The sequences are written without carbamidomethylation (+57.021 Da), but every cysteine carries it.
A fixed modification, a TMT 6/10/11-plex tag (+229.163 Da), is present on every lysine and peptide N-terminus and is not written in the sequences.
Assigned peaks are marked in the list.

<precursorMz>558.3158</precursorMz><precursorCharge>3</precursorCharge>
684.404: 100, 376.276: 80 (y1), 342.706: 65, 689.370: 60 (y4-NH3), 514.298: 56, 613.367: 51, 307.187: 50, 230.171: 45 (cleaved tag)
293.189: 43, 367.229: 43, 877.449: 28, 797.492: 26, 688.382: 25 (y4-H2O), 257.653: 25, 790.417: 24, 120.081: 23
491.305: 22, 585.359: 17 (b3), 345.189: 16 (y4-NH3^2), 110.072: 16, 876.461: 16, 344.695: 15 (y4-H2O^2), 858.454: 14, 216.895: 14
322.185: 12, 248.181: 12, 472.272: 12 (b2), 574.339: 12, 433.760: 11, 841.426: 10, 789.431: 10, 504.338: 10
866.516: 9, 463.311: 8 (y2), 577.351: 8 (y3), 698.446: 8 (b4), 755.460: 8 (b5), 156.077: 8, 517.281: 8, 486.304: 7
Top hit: NQLLGPDENSK
Assignment confidence: 99%
Mods: only the fixed ones
Formula: C66[13C]8H123N17[15N]2O24
Calculated mass: 1671.9197 Da
Precursor mass error: +3.5 ppm
Cleavages seen: 7 of 10
Precursor neutral mass: 1671.926 Da
Order taken from the database: N1-Q2, P6-E8

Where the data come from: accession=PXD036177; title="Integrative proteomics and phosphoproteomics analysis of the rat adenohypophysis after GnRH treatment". This sample is of Rattus norvegicus origin. Conditions of this sample: material: adenohypophysis; multiplexed conditions: negative control and GnRH (gonadorelin) treated. Proteins were digested with trypsin. Instrument and fragmentation method: Q Exactive HF, HCD.